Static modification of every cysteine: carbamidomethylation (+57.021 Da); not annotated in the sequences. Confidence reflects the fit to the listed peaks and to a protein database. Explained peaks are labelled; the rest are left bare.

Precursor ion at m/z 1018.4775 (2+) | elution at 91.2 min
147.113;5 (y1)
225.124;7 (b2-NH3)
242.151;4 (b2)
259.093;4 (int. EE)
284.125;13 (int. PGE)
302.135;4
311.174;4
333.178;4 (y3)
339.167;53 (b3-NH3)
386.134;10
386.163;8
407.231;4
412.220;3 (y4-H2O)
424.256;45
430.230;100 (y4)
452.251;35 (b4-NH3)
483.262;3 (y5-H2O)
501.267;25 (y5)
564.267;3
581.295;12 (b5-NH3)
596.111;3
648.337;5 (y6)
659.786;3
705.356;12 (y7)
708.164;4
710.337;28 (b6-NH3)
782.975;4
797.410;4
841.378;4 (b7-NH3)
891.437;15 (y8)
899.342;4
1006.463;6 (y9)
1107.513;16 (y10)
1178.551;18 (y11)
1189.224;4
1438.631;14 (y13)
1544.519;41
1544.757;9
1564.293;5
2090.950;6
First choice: QINIEEMATDWGFAPGEK
Conf.: firm, 99%
Chemical formula: C90H134N22O30S; Precursor error: +2.3 ppm; Matched intensity: 70%; Bonds covered: 12 of 17; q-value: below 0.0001; Order not shown by the fragments: Q1-I2, N3-E5, E6-M7, G16-E17

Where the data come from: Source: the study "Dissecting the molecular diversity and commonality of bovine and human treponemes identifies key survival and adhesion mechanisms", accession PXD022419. The peptides result from digestion with trypsin. Data acquired on Q Exactive.